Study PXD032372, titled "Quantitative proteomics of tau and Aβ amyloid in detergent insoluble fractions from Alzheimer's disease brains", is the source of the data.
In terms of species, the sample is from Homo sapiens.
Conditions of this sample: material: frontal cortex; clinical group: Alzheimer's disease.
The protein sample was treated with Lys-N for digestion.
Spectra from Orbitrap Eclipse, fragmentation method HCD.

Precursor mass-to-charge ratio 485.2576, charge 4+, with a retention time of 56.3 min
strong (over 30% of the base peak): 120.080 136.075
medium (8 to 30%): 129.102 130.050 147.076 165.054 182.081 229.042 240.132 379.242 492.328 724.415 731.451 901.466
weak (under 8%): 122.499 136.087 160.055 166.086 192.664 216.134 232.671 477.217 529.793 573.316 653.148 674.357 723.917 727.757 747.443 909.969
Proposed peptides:
#1 KHLIPAANTGESKVFYY | 90%
Modifications: none; Monoisotopic mass: 1937.0047 Da; Precursor error: -1.8 ppm; Share of listed intensity explained: 61%; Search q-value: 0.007; From protein: 14-3-3 protein epsilon (YWHAE, P62258); Location: 106-122; Species: Homo sapiens; Order not fixed by the main ion series: K1-L3, P5-A7, N8-V14, F15-Y16
Fragment assignments: y1 (182.081), b3 (379.242), b4 (492.328), b7 (731.451), b14(2+) (723.917), internal-SK (216.134), internal-PAA (240.132), immonium F (120.080), immonium Y (136.075), b14(2+)+i (724.415)